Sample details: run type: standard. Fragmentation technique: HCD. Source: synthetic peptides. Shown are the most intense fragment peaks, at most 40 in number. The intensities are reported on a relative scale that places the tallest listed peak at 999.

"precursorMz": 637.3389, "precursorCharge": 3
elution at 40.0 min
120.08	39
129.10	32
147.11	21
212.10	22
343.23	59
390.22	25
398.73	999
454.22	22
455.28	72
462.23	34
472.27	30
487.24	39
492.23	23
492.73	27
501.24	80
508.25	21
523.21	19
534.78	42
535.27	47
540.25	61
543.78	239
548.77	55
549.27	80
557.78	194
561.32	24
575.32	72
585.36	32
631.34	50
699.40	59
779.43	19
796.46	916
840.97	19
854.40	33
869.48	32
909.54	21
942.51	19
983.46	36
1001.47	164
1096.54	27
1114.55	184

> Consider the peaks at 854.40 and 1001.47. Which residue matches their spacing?
It works out to 147.07, which fits phenylalanine (F) (residue mass 147.07).

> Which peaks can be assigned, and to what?
147.11 = y1 +K; 343.23 = y3 +PV; 472.27 = y4 +E; 585.36 = y5 +L; 699.40 = y6 +N; 796.46 = y7 +P; 398.73 = y7++; 909.54 = y8 +L; 455.28 = y8++; 840.97 = y15++; 869.48 = y16++ +G; 540.25 = b6; 854.40 = b9 +KGE; 1001.47 = b10 +F; 501.24 = b10++; 1114.55 = b11 +L; 557.78 = b11++; 129.10 = y1-H2O; 779.43 = y7-NH3; 390.22 = y7-NH3++; 523.21 = b6-NH3; 983.46 = b10-H2O; 492.23 = b10-H2O++; 492.73 = b10-NH3++; 1096.54 = b11-H2O; 548.77 = b11-H2O++; 549.27 = b11-NH3++; 631.34 = precursor-H2O+++; 212.10 = int PN; 462.23 = int KGEF; 120.08 = imm. F

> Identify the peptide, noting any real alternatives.
GDGPNVKGEFLPNLEPVK (confidence 99%)